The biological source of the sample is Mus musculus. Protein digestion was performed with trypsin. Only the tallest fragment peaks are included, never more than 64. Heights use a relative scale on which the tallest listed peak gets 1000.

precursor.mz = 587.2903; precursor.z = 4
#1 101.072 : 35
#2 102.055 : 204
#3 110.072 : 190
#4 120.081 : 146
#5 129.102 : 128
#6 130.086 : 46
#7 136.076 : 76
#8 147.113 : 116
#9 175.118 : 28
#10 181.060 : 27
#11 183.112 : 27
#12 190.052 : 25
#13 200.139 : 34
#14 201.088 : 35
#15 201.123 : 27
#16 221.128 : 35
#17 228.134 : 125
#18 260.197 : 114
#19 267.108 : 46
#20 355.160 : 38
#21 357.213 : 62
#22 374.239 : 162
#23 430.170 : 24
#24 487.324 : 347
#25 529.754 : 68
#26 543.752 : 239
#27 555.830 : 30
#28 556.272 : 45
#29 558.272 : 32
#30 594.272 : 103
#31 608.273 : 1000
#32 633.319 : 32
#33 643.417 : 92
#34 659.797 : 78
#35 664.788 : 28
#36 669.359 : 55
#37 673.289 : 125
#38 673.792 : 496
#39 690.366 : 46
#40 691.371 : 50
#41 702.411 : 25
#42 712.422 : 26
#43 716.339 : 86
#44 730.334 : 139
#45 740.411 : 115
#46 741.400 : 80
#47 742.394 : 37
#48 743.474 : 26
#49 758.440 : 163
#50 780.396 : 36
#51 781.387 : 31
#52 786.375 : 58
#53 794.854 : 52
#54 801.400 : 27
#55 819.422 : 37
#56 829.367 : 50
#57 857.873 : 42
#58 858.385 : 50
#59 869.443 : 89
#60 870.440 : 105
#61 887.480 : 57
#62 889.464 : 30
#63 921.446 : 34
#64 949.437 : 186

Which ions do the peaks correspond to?
102.06 is E immonium, 110.07 is H immonium, 129.10 is y1-H2O, 130.09 is y1-NH3, 136.08 is Y immonium, 147.11 is y1, 200.14 is internal IN-CO, 228.13 is internal IN, 260.20 is y2, 267.11 is internal HE, 357.21 is y3-NH3, 374.24 is y3, 430.17 is internal YHE, 487.32 is y4, 543.75 is b9(2+), 608.27 is b10(2+), 643.42 is y6, 664.79 is b11-H2O(2+), 673.29 is b6, 673.79 is b11(2+), 730.33 is b12(2+), 758.44 is y7, 786.38 is b7, 794.85 is b13(2+), 887.48 is y8, 921.45 is a8, 949.44 is b8

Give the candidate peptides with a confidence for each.
TREGNDLYHEMIES[Formyl]GVINLK (90%)